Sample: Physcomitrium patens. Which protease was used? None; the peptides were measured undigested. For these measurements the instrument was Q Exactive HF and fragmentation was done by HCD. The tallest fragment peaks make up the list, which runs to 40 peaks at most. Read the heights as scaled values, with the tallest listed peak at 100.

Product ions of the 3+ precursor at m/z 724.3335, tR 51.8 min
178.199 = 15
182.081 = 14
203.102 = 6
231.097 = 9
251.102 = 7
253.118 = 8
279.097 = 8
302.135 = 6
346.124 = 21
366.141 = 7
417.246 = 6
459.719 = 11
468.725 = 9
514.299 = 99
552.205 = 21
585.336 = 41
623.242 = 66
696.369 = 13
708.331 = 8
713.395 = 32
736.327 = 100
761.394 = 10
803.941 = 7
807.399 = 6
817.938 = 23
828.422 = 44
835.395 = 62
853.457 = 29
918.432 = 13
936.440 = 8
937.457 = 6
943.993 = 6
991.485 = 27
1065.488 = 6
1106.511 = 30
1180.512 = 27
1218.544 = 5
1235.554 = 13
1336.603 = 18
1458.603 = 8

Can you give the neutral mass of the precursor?
2169.979 Da, found by subtracting 1.00728 from the m/z and multiplying the difference by 3.

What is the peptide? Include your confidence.
(+42.01)-AHDGEALVTEDYDQAPRLE (0.99)

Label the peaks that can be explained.
int. TE-CO: 203.102
int. TE: 231.097
int. DY-CO: 251.102
int. DY: 279.097
int. TED: 346.124
b3: 366.141
y3: 417.246
b9-H2O++: 459.719
b9++: 468.725
y4: 514.299
b5: 552.205
y5: 585.336
b6: 623.242
y6-NH3: 696.369
a7: 708.331
y6: 713.395
b7: 736.327
a8: 807.399
y7: 828.422
b8: 835.395
b9-H2O: 918.432
b9: 936.440
y8: 991.485
b10: 1065.488
y9: 1106.511
b11: 1180.512
y10: 1235.554
y11: 1336.603
b13: 1458.603

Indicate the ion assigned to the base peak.
m/z 736.327 is identified as b7, representing the first 7 residues (AHDGEAL), charge 1+.

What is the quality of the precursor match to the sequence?
Calculation gives m/z 724.3344, hence an error of -1.3 ppm.

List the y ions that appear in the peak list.
y3, y4, y5, y6, y7, y8, y9, y10 and y11.

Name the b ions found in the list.
b3, b5, b6, b7, b8, b9, b10, b11 and b13.